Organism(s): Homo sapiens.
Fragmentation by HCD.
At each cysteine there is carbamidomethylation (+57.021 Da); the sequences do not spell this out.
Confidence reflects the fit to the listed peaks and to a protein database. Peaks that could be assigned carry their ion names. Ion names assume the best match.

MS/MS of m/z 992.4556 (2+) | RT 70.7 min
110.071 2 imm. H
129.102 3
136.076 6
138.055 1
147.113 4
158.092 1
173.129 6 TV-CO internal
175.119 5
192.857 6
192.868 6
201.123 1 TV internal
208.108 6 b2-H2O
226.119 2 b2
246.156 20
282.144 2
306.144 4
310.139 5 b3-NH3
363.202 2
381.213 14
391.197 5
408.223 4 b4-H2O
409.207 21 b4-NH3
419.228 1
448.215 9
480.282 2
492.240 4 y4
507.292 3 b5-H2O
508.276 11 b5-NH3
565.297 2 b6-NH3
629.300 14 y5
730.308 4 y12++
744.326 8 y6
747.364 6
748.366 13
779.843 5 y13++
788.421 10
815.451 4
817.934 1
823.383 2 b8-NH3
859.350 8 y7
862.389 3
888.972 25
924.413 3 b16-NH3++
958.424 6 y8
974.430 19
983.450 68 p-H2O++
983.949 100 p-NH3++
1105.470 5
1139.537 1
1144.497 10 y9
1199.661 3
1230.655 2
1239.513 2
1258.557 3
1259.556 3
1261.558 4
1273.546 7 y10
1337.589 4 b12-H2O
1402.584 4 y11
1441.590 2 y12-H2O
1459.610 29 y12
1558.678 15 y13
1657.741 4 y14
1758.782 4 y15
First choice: QPTVVGEEWVDDHSRET (0.99)
Elemental formula: C84H126N24O32
Monoisotopic mass: 1982.8970 Da
Error: -0.2 ppm
Organism: Homo sapiens
Observed mass: 1982.897 Da
Order not fixed by the main ion series: Q1-P2, S14-T17